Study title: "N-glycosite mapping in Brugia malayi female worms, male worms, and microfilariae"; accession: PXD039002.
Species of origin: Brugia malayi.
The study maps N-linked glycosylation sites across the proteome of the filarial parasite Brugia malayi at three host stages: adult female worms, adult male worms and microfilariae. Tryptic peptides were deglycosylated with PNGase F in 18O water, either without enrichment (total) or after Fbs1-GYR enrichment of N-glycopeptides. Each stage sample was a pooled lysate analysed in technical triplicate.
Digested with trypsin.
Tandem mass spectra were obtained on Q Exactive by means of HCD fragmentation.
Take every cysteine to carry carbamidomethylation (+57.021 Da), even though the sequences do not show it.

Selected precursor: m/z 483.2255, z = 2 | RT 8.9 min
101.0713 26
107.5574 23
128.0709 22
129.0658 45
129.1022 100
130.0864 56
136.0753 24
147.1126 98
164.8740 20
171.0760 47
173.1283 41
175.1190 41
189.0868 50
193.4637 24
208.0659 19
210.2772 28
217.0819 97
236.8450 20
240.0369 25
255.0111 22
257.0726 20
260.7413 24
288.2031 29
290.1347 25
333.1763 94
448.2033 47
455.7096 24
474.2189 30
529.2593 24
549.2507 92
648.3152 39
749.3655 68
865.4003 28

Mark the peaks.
[(129.10, "y1-H2O"), (130.09, "y1-NH3"), (147.11, "y1"), (189.09, "a2"), (217.08, "b2"), (290.13, "a3"), (333.18, "y3"), (448.20, "y4"), (474.22, "p-H2O++"), (549.25, "y5"), (648.32, "y6"), (749.37, "y7")]

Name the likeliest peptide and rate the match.
TDTVTN(+0.98)GEK (very high, 99%)

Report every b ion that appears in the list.
b2.